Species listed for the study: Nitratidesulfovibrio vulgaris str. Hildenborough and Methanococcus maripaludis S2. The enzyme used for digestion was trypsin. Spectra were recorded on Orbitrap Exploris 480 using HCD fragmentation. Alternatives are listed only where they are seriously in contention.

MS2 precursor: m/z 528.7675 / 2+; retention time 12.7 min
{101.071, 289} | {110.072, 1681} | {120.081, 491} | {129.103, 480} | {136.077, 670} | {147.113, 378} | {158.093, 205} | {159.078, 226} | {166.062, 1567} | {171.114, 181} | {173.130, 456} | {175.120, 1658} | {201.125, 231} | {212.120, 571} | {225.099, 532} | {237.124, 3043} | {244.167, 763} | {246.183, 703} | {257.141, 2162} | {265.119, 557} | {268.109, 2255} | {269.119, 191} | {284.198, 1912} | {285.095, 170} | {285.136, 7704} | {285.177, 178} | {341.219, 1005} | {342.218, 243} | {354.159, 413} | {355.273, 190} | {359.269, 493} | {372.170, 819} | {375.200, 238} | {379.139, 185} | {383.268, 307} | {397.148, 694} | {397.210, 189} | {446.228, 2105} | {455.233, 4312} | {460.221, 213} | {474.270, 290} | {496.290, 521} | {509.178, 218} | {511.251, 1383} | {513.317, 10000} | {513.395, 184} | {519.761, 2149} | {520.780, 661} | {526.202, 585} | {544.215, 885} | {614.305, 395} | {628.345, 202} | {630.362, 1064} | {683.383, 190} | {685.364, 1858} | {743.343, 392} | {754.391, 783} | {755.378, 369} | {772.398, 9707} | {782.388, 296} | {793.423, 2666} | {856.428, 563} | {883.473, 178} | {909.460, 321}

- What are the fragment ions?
  175.12 y1 +R
513.32 y4 +PLQ
628.35 y5 +D
685.36 y6 +G
772.40 y7 +S
909.46 y8 +H
455.23 y8^2+
285.14 b2 +FH
372.17 b3 +S
544.22 b5 +GD
158.09 y1-NH3
496.29 y4-NH3
754.39 y7-H2O
755.38 y7-NH3
446.23 y8-H2O^2+
354.16 b3-H2O
526.20 b5-H2O
257.14 a2
519.76 prec-H2O^2+
225.10 int. HS
397.15 int. HSGD
101.07 immonium Q
110.07 immonium H
120.08 immonium F

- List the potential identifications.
  FHSGDPLQR
ID confidence: 0.99

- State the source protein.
  PBS lyase HEAT domain protein repeat-containing protein (DVU_2077, Q72AC0, Nitratidesulfovibrio vulgaris), residues 459 to 467.